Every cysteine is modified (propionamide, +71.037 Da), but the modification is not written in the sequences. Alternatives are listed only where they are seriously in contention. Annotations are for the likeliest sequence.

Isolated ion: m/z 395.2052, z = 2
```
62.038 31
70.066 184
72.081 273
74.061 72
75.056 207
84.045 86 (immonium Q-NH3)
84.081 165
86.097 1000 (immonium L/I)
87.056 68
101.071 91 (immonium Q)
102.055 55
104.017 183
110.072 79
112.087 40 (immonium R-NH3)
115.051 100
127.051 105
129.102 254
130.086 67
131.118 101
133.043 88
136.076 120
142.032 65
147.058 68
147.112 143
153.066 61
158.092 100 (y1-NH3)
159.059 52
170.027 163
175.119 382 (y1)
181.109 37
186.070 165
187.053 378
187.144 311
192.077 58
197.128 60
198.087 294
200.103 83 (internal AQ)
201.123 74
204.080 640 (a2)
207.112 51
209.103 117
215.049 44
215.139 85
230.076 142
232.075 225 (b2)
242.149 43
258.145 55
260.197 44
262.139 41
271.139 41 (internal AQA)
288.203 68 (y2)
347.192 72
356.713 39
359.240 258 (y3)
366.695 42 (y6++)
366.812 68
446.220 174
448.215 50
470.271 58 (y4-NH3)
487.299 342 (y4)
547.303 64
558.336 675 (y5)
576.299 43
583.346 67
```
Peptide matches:
- GCAQALR 99%
Elemental formula: C31H56N12O10S | Monoisotopic mass: 788.3963 Da | Error: -0.6 ppm | Explained intensity: 44% | Source protein: Adenosylhomocysteinase (AHCY, P23526) | Organism: Homo sapiens | Measured neutral mass: 788.396 Da | Order not fixed by the main ion series: none

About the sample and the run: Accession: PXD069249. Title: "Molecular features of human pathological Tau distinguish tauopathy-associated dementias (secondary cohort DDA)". This sample is of Homo sapiens origin. The sample: material: brain tissue, Brodmann area 39; extract: sarkosyl-insoluble fraction; clinical group: progressive supranuclear palsy. The peptides result from digestion with trypsin. Precursors were fragmented using HCD; instrument: Q Exactive HF.